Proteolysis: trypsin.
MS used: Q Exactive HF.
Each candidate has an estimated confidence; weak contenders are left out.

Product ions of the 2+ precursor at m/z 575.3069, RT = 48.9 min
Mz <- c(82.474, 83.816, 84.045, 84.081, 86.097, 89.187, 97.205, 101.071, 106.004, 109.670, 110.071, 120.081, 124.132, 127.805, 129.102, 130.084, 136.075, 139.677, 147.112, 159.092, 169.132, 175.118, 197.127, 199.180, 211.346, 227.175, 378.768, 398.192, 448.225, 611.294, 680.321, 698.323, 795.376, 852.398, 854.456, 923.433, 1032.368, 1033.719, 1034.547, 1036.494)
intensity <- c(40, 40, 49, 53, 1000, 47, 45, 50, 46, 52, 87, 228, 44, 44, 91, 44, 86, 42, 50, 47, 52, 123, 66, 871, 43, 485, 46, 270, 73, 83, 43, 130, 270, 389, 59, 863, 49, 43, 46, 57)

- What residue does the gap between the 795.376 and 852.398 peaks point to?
  Gap of 57.022 observed, consistent with residue mass 57.021 for glycine (G).

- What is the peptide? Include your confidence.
  LLAGPSYSWR
Confidence: 0.99

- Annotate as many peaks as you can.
  - 86.10: L/I immonium
- 199.18: a2
- 923.43: y8
- 227.18: b2
- 852.40: y7
- 398.19: y6++
- 795.38: y6
- 698.32: y5
- 175.12: y1
- 136.08: Y immonium
- 611.29: y4
- 448.23: y3
- 159.09: W immonium

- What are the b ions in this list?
  b2.

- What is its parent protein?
  Fatty acid synthase subunit beta (ASPBRDRAFT_194025, A0A1L9UV02), residues 1162 to 1171.

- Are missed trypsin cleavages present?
  No missed sites.